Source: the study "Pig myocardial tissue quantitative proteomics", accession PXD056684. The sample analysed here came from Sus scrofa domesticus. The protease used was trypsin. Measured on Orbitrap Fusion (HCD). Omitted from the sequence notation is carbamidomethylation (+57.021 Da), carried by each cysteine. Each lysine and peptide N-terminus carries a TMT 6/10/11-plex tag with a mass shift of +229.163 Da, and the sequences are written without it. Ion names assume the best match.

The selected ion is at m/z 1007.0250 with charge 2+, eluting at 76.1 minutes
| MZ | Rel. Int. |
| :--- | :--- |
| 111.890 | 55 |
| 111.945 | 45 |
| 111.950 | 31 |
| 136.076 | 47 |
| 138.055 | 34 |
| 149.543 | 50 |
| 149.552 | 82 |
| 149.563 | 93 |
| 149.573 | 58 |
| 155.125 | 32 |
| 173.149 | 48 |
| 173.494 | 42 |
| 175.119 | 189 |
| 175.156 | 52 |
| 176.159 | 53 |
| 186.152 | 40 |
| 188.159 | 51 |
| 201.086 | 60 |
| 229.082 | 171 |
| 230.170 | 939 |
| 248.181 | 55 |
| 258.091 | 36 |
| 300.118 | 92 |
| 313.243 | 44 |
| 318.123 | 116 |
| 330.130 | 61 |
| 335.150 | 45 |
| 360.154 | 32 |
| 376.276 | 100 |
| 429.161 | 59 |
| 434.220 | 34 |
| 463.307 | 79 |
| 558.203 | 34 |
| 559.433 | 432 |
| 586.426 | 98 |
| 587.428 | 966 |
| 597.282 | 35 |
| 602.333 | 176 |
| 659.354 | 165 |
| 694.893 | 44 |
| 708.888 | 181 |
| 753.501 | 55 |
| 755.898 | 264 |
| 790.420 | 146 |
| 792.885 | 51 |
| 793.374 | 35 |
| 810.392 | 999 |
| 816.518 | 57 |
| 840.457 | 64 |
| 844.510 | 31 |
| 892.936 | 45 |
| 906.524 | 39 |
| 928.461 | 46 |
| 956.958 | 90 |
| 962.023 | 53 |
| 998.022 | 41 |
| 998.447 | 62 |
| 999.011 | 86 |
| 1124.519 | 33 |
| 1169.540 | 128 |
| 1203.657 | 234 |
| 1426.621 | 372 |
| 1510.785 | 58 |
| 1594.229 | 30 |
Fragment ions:
ion	m/z
Y immonium	136.076
y1	175.119
intact tag	230.170
internal-PC	258.091
y2-17	318.123
y2	335.150
internal-PFD	360.154
y3	434.220
a1	559.433
b1	587.428
y4	597.282
b6^2+	602.333
b8^2+	659.354
b9^2+	708.888
b10^2+	790.420
y7	810.392
a3	816.518
b3	844.510
p-18^2+	998.022
y10	1169.540
b6	1203.657
y12	1426.621
Call: KPCPFDGGVYVCR
Match confidence: firm, 99%
Monoisotopic mass: 2012.0378 Da
Explained intensity: 67%
Bonds covered: 8 of 12